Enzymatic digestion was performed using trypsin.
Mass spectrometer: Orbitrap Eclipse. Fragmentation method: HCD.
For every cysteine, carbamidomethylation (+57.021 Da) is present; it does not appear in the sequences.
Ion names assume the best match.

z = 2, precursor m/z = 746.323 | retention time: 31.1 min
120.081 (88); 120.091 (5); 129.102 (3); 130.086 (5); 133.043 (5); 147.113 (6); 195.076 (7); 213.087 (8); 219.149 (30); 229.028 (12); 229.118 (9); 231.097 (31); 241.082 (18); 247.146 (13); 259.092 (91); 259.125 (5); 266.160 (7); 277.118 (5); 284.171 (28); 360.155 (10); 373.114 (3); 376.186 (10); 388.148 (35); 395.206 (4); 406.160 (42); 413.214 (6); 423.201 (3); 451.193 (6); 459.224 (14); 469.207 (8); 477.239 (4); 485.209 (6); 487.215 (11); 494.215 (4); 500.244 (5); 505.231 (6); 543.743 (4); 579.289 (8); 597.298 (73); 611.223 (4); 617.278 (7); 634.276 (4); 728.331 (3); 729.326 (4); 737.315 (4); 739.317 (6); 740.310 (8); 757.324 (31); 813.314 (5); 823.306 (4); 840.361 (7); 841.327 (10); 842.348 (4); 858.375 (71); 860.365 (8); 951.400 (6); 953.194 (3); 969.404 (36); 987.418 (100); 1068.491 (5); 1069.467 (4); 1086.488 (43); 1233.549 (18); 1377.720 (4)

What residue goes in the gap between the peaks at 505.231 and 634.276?
It works out to 129.045, which fits glutamate (E) (residue mass 129.043).

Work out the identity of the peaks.
147.113 → y1 +K
284.171 → y2 +H
413.214 → y3 +E
500.244 → y4 +S
597.298 → y5 +P
757.324 → y6 +C
858.375 → y7 +T
987.418 → y8 +E
494.215 → y8(2+)
1086.488 → y9 +V
543.743 → y9(2+)
1233.549 → y10 +F
617.278 → y10(2+)
259.092 → b2 +EE
406.160 → b3 +F
505.231 → b4 +V
634.276 → b5 +E
129.102 → y1-H2O
130.086 → y1-NH3
266.160 → y2-H2O
395.206 → y3-H2O
579.289 → y5-H2O
739.317 → y6-H2O
740.310 → y6-NH3
840.361 → y7-H2O
969.404 → y8-H2O
485.209 → y8-H2O(2+)
1069.467 → y9-NH3
241.082 → b2-H2O
388.148 → b3-H2O
487.215 → b4-H2O
231.097 → a2
737.315 → precursor-H2O(2+)
219.149 → FV-CO internal
229.118 → VE internal
247.146 → FV internal
277.118 → EF internal
376.186 → EFV internal
451.193 → PSEH internal
120.081 → F immonium
133.043 → C(cam) immonium

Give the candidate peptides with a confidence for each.
EEFVETCPSEHK
Confidence: confident
Lower-ranked matches: -

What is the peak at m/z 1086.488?
m/z 1086.488 represents y9, namely the last 9 residues (VETCPSEHK), charge 1+.

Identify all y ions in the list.
y1, y2, y3, y4, y5, y6, y7, y8, y9 and y10.